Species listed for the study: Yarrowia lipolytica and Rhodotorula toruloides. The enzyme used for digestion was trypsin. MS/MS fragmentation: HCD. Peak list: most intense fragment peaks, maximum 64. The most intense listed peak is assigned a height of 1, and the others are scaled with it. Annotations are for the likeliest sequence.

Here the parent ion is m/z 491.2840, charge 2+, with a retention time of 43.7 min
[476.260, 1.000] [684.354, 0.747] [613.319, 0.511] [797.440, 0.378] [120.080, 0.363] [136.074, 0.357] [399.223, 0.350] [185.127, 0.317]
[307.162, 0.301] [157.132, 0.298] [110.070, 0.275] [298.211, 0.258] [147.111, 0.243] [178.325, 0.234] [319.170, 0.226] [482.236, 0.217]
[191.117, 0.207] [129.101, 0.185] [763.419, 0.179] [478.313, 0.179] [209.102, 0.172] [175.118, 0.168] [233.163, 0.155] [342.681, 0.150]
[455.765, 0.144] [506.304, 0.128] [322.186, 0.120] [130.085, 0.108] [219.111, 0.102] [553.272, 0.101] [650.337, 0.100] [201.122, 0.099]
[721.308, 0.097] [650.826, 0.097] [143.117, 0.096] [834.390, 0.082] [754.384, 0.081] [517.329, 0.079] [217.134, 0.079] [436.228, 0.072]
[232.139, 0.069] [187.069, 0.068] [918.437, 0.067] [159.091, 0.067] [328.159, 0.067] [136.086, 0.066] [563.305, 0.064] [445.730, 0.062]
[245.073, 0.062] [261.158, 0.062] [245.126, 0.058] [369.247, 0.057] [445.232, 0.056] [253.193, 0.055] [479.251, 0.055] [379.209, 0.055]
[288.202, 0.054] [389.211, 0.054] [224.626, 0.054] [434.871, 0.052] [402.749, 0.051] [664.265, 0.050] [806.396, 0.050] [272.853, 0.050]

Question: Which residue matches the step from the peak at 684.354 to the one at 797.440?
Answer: Here the gap is 113.086, a match for leucine or isoleucine (L/I) with its residue mass of 113.084.

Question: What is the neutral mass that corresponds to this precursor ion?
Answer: Computed: 980.553 Da. Method: (m/z − 1.00728) × 2.

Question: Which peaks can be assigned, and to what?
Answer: 110.070 -> imm(H) | 120.080 -> imm(F) | 157.132 -> a2 | 175.118 -> y1 | 185.127 -> b2 | 209.102 -> internal AH | 217.134 -> internal PF-CO | 232.139 -> y2 | 245.126 -> internal PF | 298.211 -> b3 | 307.162 -> y5(2+) | 322.186 -> internal IAH | 342.681 -> y6(2+) | 369.247 -> b4 | 379.209 -> y3 | 399.223 -> y7(2+) | 455.765 -> y8(2+) | 476.260 -> y4 | 478.313 -> a5 | 506.304 -> b5 | 613.319 -> y5 | 684.354 -> y6 | 797.440 -> y7

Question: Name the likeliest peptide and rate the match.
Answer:
1. ALIAHPFGR [0.99]